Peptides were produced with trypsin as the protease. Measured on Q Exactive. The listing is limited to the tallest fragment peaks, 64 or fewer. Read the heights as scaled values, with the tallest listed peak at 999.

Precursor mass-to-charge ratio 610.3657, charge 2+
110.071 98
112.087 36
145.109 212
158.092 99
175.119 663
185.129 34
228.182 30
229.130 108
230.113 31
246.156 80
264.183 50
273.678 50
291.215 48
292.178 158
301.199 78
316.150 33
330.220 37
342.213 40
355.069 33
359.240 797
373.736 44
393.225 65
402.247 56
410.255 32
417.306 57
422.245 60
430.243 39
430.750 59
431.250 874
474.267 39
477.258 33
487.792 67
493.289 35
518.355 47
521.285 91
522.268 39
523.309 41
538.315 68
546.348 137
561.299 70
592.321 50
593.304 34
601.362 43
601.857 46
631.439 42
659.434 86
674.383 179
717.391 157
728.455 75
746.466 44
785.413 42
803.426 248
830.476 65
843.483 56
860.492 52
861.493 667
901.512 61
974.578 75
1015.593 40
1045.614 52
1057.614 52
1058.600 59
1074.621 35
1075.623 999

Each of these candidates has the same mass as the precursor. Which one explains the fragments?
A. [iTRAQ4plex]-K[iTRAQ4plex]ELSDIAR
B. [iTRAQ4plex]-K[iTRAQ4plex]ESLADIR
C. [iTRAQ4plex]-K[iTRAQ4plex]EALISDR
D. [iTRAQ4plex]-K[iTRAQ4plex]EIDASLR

Candidate A. In terms of matched b and y ions, the counts are 18 for A, 10 for B, 7 for C and 9 for D.

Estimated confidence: 95%
Other contenders: [iTRAQ4plex]-K[iTRAQ4plex]ELSDLAR, probability 5%
Fragment annotation for the first candidate: 175.12: y1 | 246.16: y2 | 359.24: y3 | 474.27: y4 | 561.30: y5 | 674.38: y6 | 803.43: y7 | 417.31: b1 | 546.35: b2 | 659.43: b3 | 746.47: b4 | 373.74: b4^2 | 861.49: b5 | 431.25: b5^2 | 974.58: b6 | 487.79: b6^2 | 1045.61: b7 | 523.31: b7^2 | 158.09: y1-NH3 | 229.13: y2-NH3 | 342.21: y3-NH3 | 785.41: y7-H2O | 728.46: b4-H2O | 843.48: b5-H2O | 422.25: b5-H2O^2 | 518.36: a2 | 631.44: a3 | 601.36: p-H2O^2 | 601.86: p-NH3^2 | 185.13: internal IA | 316.15: internal LSD | 112.09: imm R-NH3 | 145.11: whole tag